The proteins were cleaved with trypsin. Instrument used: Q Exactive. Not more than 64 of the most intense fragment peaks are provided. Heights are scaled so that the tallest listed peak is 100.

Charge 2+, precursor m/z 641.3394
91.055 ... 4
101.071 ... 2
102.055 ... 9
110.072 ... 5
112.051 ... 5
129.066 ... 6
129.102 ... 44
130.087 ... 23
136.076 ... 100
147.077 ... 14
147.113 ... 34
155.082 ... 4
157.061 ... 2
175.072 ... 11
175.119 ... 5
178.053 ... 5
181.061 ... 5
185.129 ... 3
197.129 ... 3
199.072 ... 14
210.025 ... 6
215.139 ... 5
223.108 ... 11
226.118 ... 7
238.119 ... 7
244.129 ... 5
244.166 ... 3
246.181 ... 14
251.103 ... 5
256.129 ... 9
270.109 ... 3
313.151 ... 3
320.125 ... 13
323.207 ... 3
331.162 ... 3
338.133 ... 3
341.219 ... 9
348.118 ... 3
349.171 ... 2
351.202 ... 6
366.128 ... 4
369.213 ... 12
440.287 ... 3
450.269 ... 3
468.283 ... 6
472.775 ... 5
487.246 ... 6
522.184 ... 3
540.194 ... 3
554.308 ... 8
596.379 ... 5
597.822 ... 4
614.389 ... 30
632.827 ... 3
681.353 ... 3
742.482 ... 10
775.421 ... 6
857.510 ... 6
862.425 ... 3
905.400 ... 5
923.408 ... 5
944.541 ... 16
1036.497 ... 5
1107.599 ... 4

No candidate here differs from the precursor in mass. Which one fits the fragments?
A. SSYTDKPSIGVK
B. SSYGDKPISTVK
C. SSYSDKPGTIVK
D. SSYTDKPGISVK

Answer: C

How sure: 0.99
Annotation: 129.102 [y1-18], 130.087 [y1-17], 136.076 [immonium Y], 147.077 [a2], 147.113 [y1], 155.082 [int PG], 157.061 [b2-18], 175.072 [b2], 197.129 [int TI-18], 215.139 [int TI], 223.108 [int SY-28], 238.119 [int PGT-18], 244.129 [int DK], 246.181 [y2], 251.103 [int SY], 256.129 [int PGT], 313.151 [int SDK-18], 320.125 [b3-18], 331.162 [int SDK], 338.133 [b3], 348.118 [int YSD-18], 366.128 [int YSD], 369.213 [int PGTI], 468.283 [int PGTIV], 472.775 [y9^2], 522.184 [b5-18], 540.194 [b5], 554.308 [y10^2], 596.379 [y6-18], 597.822 [y11^2], 614.389 [y6], 632.827 [precursor-17^2], 742.482 [y7], 857.510 [y8], 905.400 [b9-18], 923.408 [b9], 944.541 [y9], 1036.497 [b10], 1107.599 [y10]